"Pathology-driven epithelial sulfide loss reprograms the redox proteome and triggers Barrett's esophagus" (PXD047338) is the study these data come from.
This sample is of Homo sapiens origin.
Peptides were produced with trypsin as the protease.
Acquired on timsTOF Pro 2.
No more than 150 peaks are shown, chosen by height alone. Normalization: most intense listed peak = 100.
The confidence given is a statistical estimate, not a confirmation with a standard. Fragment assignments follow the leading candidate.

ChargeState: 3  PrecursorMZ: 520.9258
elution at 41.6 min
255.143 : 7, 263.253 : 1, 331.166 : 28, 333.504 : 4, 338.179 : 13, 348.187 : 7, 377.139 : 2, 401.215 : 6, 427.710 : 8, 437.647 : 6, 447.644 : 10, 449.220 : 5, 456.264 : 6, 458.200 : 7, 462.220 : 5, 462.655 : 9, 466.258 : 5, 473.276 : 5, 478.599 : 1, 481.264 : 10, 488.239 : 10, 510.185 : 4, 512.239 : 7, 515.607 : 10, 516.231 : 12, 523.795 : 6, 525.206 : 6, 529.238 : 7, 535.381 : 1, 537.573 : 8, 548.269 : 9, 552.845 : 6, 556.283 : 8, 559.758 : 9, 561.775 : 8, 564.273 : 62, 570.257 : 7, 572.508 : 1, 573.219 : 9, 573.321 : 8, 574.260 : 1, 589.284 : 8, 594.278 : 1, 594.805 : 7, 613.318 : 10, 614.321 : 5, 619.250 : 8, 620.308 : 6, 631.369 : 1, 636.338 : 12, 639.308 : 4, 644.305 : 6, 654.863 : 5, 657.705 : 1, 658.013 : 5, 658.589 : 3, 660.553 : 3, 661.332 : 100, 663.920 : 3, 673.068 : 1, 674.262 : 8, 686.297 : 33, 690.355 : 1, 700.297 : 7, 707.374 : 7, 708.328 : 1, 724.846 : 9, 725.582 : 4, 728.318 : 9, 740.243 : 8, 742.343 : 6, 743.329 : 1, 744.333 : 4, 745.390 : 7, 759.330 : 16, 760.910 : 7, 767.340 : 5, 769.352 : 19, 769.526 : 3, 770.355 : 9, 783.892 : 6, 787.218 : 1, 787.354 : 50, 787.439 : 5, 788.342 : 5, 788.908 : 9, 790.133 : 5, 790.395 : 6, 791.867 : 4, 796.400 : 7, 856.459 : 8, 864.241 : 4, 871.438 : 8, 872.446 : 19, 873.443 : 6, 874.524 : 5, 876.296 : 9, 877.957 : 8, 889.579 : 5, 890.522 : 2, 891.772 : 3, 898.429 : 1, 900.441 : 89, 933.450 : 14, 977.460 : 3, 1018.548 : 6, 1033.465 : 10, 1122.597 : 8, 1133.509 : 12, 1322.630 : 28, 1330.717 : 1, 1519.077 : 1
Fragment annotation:
338.179,y2 +YR
564.273,y4 +PE
661.332,y5 +P
331.166,y5^2
456.264,b4
686.297,b6 +DD
787.354,b7 +T
900.441,b8 +I
449.220,y3-18
644.305,y5-17
769.352,b7-18
872.446,a8
458.200,internal GERD
770.355,b7-18+i
873.443,a8+i
Proposed sequence: LGERDDTIPPEYR (99%)
Theoretical neutral mass: 1559.7580 Da | Intensity explained: 44% | Bonds covered: 6 of 12 | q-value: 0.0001 | Taxon: Homo sapiens | Measured neutral mass: 1559.756 Da | Residues the ladder does not order: L1-R4, P10-E11, Y12-R13